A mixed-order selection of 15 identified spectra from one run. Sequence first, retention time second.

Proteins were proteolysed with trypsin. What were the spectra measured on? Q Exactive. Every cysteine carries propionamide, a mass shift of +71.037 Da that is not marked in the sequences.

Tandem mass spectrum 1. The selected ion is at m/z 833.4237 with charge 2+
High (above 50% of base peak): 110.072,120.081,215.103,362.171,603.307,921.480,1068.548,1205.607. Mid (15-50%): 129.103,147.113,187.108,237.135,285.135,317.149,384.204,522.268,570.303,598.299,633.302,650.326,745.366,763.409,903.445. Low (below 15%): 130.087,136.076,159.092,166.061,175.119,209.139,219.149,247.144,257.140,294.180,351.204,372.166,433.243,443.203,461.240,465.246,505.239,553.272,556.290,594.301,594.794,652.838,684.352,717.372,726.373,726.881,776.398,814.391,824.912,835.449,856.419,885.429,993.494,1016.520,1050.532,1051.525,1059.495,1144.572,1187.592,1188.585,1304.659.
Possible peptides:
- DVFVHFSAIQGNGFK | very high
What each peak is: 147.113 -> y1, 294.180 -> y2, 351.204 -> y3, 465.246 -> y4, 522.268 -> y5, 650.326 -> y6, 763.409 -> y7, 921.480 -> y9, 1068.548 -> y10, 1205.607 -> y11, 603.307 -> y11++, 652.838 -> y12++, 726.373 -> y13++, 215.103 -> b2, 362.171 -> b3, 461.240 -> b4, 598.299 -> b5, 745.366 -> b6, 1016.520 -> b9, 1144.572 -> b10, 129.103 -> y1-H2O, 130.087 -> y1-NH3, 505.239 -> y5-NH3, 633.302 -> y6-NH3, 1050.532 -> y10-H2O, 1051.525 -> y10-NH3, 1187.592 -> y11-H2O, 1188.585 -> y11-NH3, 594.301 -> y11-H2O++, 594.794 -> y11-NH3++, 717.372 -> y13-H2O++, 814.391 -> b7-H2O, 885.429 -> b8-H2O, 187.108 -> a2, 433.243 -> a4, 570.303 -> a5, 824.912 -> precursor-NH3++, 209.139 -> int VH-CO, 219.149 -> int VF-CO, 237.135 -> int VH, 247.144 -> int VF, 257.140 -> int HF-CO, 285.135 -> int HF, 372.166 -> int HFS, 384.204 -> int FVH, 443.203 -> int HFSA, 110.072 -> imm H, 120.081 -> imm F, 726.881 -> y13++ M+1
Recorded at 41.2 min

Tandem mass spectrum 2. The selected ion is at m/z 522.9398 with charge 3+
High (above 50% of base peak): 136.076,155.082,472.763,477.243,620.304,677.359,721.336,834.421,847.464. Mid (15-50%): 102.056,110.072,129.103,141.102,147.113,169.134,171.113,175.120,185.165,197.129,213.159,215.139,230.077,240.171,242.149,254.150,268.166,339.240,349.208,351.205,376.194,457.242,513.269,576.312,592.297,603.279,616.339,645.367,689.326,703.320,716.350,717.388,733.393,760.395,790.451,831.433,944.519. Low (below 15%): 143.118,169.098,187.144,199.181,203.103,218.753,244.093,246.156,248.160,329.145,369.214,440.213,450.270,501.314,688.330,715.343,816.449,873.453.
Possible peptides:
- KAEQYLLENETTK | very high
What each peak is: 147.113 -> y1, 248.160 -> y2, 349.208 -> y3, 592.297 -> y5, 721.336 -> y6, 834.421 -> y7, 457.242 -> b4, 620.304 -> b5, 733.393 -> b6, 129.103 -> y1-H2O, 703.320 -> y6-H2O, 440.213 -> b4-NH3, 603.279 -> b5-NH3, 329.145 -> int AEQ, 102.056 -> imm E, 136.076 -> imm Y
Recorded at 23.1 min

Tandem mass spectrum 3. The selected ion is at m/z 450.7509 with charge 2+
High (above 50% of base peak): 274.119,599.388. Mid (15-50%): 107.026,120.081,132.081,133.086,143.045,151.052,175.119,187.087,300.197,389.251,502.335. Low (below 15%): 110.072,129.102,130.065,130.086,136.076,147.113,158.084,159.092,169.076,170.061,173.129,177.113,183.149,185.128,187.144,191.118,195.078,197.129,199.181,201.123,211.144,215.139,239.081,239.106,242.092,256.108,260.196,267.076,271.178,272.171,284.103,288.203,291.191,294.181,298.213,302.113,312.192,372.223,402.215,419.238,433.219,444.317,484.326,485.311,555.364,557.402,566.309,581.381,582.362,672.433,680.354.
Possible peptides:
- DWPLTLR | very high
What each peak is: 175.119 -> y1, 288.203 -> y2, 389.251 -> y3, 502.335 -> y4, 599.388 -> y5, 300.197 -> y5++, 302.113 -> b2, 271.178 -> y2-NH3, 372.223 -> y3-NH3, 484.326 -> y4-H2O, 485.311 -> y4-NH3, 581.381 -> y5-H2O, 582.362 -> y5-NH3, 291.191 -> y5-H2O++, 284.103 -> b2-H2O, 274.119 -> a2, 183.149 -> int PL-CO, 187.144 -> int LT-CO, 197.129 -> int LT-H2O, 211.144 -> int PL, 215.139 -> int LT, 294.181 -> int PLT-H2O, 312.192 -> int PLT, 159.092 -> imm W
Recorded at 42.5 min

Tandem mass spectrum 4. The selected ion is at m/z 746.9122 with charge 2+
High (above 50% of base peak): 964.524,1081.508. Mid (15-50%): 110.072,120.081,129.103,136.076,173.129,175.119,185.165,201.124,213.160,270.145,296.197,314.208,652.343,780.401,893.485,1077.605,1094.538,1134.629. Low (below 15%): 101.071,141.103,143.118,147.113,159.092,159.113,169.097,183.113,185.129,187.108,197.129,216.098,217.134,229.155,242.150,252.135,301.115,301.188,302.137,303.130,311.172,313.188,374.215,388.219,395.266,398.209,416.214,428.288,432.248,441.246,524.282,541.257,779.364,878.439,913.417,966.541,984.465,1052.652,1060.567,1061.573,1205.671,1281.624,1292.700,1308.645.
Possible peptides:
- LSSAGIAIQQFTTR | very high
What each peak is: 175.119 -> y1, 524.282 -> y4, 652.343 -> y5, 780.401 -> y6, 893.485 -> y7, 964.524 -> y8, 1077.605 -> y9, 1134.629 -> y10, 1205.671 -> y11, 1292.700 -> y12, 201.124 -> b2, 416.214 -> b5, 183.113 -> b2-H2O, 270.145 -> b3-H2O, 173.129 -> a2, 388.219 -> a5, 185.129 -> int IA, 216.098 -> int SAG, 242.150 -> int IQ, 303.130 -> int SSAG, 313.188 -> int AIQ, 441.246 -> int AIQQ, 101.071 -> imm Q, 120.081 -> imm F
Recorded at 37.9 min

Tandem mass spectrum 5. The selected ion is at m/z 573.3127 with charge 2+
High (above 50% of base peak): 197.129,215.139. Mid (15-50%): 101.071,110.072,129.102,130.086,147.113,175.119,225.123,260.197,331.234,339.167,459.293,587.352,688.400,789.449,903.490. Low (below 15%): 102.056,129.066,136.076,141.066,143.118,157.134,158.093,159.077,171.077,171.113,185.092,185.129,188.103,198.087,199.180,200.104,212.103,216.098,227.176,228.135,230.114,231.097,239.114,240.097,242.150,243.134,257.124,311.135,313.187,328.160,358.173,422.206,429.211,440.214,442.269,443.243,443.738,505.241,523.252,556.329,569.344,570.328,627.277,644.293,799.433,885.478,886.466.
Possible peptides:
- ELNTTQQALK | very high
What each peak is: 147.113 -> y1, 260.197 -> y2, 331.234 -> y3, 459.293 -> y4, 587.352 -> y5, 688.400 -> y6, 789.449 -> y7, 903.490 -> y8, 243.134 -> b2, 129.102 -> y1-H2O, 130.086 -> y1-NH3, 442.269 -> y4-NH3, 570.328 -> y5-NH3, 885.478 -> y8-H2O, 886.466 -> y8-NH3, 443.243 -> y8-H2O++, 443.738 -> y8-NH3++, 225.123 -> b2-H2O, 339.167 -> b3-H2O, 440.214 -> b4-H2O, 102.056 -> a1, 215.139 -> a2, 157.134 -> int AL-CO, 185.129 -> int AL, 188.103 -> int NT-CO, 198.087 -> int NT-H2O, 200.104 -> int QA, 212.103 -> int TQ-H2O, 216.098 -> int NT, 228.135 -> int LN, 230.114 -> int TQ, 257.124 -> int QQ, 313.187 -> int QAL, 328.160 -> int QQA, 358.173 -> int TQQ, 429.211 -> int TQQA, 101.071 -> imm Q
Recorded at 19.3 min

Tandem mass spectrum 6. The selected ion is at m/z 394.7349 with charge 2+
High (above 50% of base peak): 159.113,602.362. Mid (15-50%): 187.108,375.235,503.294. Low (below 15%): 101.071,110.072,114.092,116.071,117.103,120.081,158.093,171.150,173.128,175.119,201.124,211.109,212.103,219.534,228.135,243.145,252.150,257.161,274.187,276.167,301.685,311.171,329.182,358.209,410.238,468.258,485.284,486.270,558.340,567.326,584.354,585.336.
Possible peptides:
- SVVQTVR | very high
What each peak is: 175.119 -> y1, 274.187 -> y2, 375.235 -> y3, 503.294 -> y4, 252.150 -> y4++, 602.362 -> y5, 301.685 -> y5++, 187.108 -> b2, 158.093 -> y1-NH3, 257.161 -> y2-NH3, 358.209 -> y3-NH3, 485.284 -> y4-H2O, 486.270 -> y4-NH3, 243.145 -> y4-H2O++, 584.354 -> y5-H2O, 585.336 -> y5-NH3, 159.113 -> a2, 173.128 -> int TV-CO, 201.124 -> int TV, 228.135 -> int VQ, 311.171 -> int VQT-H2O, 329.182 -> int VQT, 101.071 -> imm Q
Recorded at 17.0 min

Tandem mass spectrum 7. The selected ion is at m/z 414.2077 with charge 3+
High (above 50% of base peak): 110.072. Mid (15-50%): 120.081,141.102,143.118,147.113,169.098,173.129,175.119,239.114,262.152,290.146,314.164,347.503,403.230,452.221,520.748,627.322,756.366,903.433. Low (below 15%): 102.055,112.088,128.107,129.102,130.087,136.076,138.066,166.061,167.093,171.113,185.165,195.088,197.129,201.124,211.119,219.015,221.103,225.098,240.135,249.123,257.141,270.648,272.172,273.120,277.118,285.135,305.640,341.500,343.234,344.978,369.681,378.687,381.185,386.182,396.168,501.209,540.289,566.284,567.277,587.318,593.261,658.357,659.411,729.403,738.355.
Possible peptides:
- VTHFESHIDR | very high
What each peak is: 175.119 -> y1, 290.146 -> y2, 403.230 -> y3, 540.289 -> y4, 270.648 -> y4++, 627.322 -> y5, 314.164 -> y5++, 756.366 -> y6, 378.687 -> y6++, 903.433 -> y7, 452.221 -> y7++, 520.748 -> y8++, 347.503 -> y8+++, 381.185 -> y9+++, 201.124 -> b2, 273.120 -> y2-NH3, 738.355 -> y6-H2O, 369.681 -> y6-H2O++, 173.129 -> a2, 211.119 -> int TH-CO, 221.103 -> int TH-H2O, 225.098 -> int SH, 239.114 -> int TH, 249.123 -> int FE-CO, 257.141 -> int HF-CO, 277.118 -> int FE, 285.135 -> int HF, 386.182 -> int THF, 501.209 -> int HFES, 102.055 -> imm E, 110.072 -> imm H, 112.088 -> imm R-NH3, 120.081 -> imm F
Recorded at 17.1 min

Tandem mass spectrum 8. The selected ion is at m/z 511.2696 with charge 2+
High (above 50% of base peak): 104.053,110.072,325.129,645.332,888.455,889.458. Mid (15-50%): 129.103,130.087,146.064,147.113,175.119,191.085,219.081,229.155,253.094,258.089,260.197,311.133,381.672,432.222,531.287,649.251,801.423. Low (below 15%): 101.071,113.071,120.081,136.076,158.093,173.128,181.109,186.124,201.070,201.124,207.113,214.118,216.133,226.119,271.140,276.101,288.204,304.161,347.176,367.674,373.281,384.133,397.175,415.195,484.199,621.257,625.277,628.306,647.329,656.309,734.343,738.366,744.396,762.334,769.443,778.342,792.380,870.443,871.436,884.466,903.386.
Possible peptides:
- HDMQHLLK | very high
What each peak is: 147.113 -> y1, 260.197 -> y2, 373.281 -> y3, 769.443 -> y6, 884.466 -> y7, 253.094 -> b2, 384.133 -> b3, 649.251 -> b5, 325.129 -> b5++, 762.334 -> b6, 381.672 -> b6++, 129.103 -> y1-H2O, 130.087 -> y1-NH3, 621.257 -> a5, 734.343 -> a6, 101.071 -> imm Q, 104.053 -> imm M, 110.072 -> imm H
Looks chimeric with: MSGVNVQER, 2+, precursor 510.25. Ions: 175.119 -> y1, 219.081 -> b2, 276.101 -> b3, 304.161 -> y2, 432.222 -> y3, 531.287 -> y4, 645.332 -> y5, 744.396 -> y6, 801.423 -> y7, 888.455 -> y8
Recorded at 19.0 min

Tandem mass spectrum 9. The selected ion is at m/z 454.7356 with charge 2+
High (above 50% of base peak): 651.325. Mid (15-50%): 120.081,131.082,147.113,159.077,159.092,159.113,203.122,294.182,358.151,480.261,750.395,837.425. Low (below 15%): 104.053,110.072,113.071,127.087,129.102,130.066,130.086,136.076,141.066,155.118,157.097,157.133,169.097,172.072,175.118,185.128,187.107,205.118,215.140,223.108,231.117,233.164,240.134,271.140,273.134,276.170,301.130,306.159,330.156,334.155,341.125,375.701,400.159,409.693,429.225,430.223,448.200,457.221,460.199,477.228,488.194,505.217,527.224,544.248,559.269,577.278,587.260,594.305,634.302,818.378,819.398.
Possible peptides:
- ASVGNWFK | very high
What each peak is: 147.113 -> y1, 294.182 -> y2, 480.261 -> y3, 594.305 -> y4, 651.325 -> y5, 750.395 -> y6, 375.701 -> y6++, 837.425 -> y7, 159.077 -> b2, 129.102 -> y1-H2O, 130.086 -> y1-NH3, 276.170 -> y2-H2O, 577.278 -> y4-NH3, 634.302 -> y5-NH3, 141.066 -> b2-H2O, 240.134 -> b3-H2O, 131.082 -> a2, 157.097 -> int VG, 159.113 -> int SV-CO, 169.097 -> int SV-H2O, 172.072 -> int GN, 187.107 -> int SV, 271.140 -> int VGN, 273.134 -> int NW-CO, 301.130 -> int NW, 306.159 -> int WF-CO, 334.155 -> int WF, 358.151 -> int GNW, 448.200 -> int NWF, 457.221 -> int VGNW, 505.217 -> int GNWF, 120.081 -> imm F, 159.092 -> imm W
Recorded at 34.1 min

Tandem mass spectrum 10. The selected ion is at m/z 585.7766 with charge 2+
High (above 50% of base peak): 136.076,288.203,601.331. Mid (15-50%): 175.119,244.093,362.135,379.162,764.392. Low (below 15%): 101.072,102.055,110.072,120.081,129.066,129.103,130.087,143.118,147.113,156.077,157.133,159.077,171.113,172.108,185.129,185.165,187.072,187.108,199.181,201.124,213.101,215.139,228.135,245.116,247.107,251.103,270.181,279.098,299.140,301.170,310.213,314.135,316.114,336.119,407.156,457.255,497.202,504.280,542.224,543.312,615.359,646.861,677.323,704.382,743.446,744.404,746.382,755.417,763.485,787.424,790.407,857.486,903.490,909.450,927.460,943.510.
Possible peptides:
- AGDYYPTDLR | very high
What each peak is: 175.119 -> y1, 288.203 -> y2, 504.280 -> y4, 601.331 -> y5, 301.170 -> y5++, 764.392 -> y6, 927.460 -> y7, 129.066 -> b2, 244.093 -> b3, 407.156 -> b4, 746.382 -> y6-H2O, 909.450 -> y7-H2O, 101.072 -> a2, 379.162 -> a4, 251.103 -> int DY-CO, 279.098 -> int DY, 314.135 -> int PTD, 336.119 -> int GDY, 136.076 -> imm Y
Recorded at 27.8 min

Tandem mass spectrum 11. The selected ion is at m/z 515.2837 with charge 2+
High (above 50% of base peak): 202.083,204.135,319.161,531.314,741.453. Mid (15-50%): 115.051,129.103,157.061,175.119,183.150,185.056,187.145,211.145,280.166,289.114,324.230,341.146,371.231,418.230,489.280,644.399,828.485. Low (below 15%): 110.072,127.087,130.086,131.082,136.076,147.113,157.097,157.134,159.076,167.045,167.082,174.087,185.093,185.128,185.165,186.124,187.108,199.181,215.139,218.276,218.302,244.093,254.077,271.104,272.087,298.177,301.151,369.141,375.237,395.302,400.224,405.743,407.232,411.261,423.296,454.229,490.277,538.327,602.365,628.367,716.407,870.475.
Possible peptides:
- SNSPILVDGK | very high
What each peak is: 147.113 -> y1, 204.135 -> y2, 319.161 -> y3, 418.230 -> y4, 531.314 -> y5, 644.399 -> y6, 741.453 -> y7, 371.231 -> y7++, 828.485 -> y8, 202.083 -> b2, 289.114 -> b3, 129.103 -> y1-H2O, 130.086 -> y1-NH3, 186.124 -> y2-H2O, 187.108 -> y2-NH3, 301.151 -> y3-H2O, 400.224 -> y4-H2O, 405.743 -> y8-H2O++, 185.056 -> b2-NH3, 271.104 -> b3-H2O, 272.087 -> b3-NH3, 369.141 -> b4-NH3, 174.087 -> a2, 157.097 -> int SP-CO, 167.082 -> int SP-H2O, 183.150 -> int PI-CO, 185.093 -> int SP, 211.145 -> int PI, 280.166 -> int SPI-H2O, 298.177 -> int SPI, 324.230 -> int PIL, 411.261 -> int SPIL, 423.296 -> int PILV, 538.327 -> int PILVD
Recorded at 22.7 min

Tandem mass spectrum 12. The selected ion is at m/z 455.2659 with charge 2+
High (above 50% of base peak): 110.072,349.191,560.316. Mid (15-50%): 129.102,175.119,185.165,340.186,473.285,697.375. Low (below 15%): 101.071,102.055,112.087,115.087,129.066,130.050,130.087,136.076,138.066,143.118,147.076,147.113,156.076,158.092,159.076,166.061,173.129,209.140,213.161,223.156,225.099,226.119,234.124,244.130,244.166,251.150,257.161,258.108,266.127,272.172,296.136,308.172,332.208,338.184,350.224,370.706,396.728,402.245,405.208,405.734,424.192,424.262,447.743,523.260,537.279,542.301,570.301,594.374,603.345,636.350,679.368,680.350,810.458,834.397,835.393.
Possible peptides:
- VLHSAQVR | very high
What each peak is: 175.119 -> y1, 402.245 -> y3, 473.285 -> y4, 560.316 -> y5, 697.375 -> y6, 349.191 -> y6++, 810.458 -> y7, 405.734 -> y7++, 213.161 -> b2, 350.224 -> b3, 636.350 -> b6, 158.092 -> y1-NH3, 257.161 -> y2-NH3, 542.301 -> y5-H2O, 679.368 -> y6-H2O, 680.350 -> y6-NH3, 340.186 -> y6-H2O++, 396.728 -> y7-H2O++, 332.208 -> b3-H2O, 185.165 -> a2, 159.076 -> int SA, 223.156 -> int LH-CO, 225.099 -> int HS, 251.150 -> int LH, 296.136 -> int HSA, 338.184 -> int LHS, 424.192 -> int HSAQ, 101.071 -> imm Q, 110.072 -> imm H, 112.087 -> imm R-NH3
Recorded at 15.4 min

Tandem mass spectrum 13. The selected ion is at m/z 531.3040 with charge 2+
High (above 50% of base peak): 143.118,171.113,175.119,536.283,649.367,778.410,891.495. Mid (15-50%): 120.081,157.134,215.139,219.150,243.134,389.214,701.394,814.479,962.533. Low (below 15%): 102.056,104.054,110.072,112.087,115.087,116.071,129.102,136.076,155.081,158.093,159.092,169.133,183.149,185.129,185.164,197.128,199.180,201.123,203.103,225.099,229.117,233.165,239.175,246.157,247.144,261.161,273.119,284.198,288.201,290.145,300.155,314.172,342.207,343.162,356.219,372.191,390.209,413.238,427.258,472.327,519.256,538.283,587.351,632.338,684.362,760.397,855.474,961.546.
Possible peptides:
- VALELFVDR | very high
What each peak is: 175.119 -> y1, 290.145 -> y2, 389.214 -> y3, 536.283 -> y4, 649.367 -> y5, 778.410 -> y6, 891.495 -> y7, 962.533 -> y8, 171.113 -> b2, 284.198 -> b3, 413.238 -> b4, 158.093 -> y1-NH3, 273.119 -> y2-NH3, 372.191 -> y3-NH3, 519.256 -> y4-NH3, 632.338 -> y5-NH3, 760.397 -> y6-H2O, 143.118 -> a2, 157.134 -> int AL-CO, 185.129 -> int AL, 215.139 -> int LE-CO, 219.150 -> int FV-CO, 233.165 -> int LF-CO, 243.134 -> int LE, 247.144 -> int FV, 261.161 -> int LF, 314.172 -> int ALE, 356.219 -> int LEL, 427.258 -> int ALEL, 102.056 -> imm E, 112.087 -> imm R-NH3, 120.081 -> imm F
Recorded at 42.9 min

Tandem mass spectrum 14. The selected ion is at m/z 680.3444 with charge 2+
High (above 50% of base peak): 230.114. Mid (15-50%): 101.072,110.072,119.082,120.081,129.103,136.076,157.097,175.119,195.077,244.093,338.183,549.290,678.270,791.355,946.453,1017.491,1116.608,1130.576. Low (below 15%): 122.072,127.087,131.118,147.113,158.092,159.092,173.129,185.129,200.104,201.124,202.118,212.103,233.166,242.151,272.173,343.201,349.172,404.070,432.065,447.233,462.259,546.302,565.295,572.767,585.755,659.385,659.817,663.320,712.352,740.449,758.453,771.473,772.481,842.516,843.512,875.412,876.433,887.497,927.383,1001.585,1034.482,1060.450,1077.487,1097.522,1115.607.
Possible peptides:
- TQIAAYYSLSDK | very high
What each peak is: 147.113 -> y1, 349.172 -> y3, 462.259 -> y4, 549.290 -> y5, 712.352 -> y6, 875.412 -> y7, 946.453 -> y8, 1017.491 -> y9, 1130.576 -> y10, 230.114 -> b2, 343.201 -> b3, 129.103 -> y1-H2O, 212.103 -> b2-H2O, 202.118 -> a2, 101.072 -> imm Q, 136.076 -> imm Y
Recorded at 31.6 min

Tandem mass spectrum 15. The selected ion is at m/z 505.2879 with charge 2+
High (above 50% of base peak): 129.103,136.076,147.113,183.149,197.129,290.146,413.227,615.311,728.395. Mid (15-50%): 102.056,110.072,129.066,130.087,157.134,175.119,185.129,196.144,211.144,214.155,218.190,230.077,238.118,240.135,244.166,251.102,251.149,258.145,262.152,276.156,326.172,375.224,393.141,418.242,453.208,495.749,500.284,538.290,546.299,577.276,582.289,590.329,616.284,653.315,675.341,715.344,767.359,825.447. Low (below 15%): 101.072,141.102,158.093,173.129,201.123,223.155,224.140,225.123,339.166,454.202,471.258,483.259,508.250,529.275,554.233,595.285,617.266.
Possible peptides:
- IAPLDQQPK | very high
What each peak is: 147.113 -> y1, 244.166 -> y2, 500.284 -> y4, 615.311 -> y5, 728.395 -> y6, 825.447 -> y7, 413.227 -> y7++, 185.129 -> b2, 129.103 -> y1-H2O, 130.087 -> y1-NH3, 483.259 -> y4-NH3, 157.134 -> a2, 326.172 -> int PLD, 582.289 -> int PLDQQ, 101.072 -> imm Q
Recorded at 20.6 min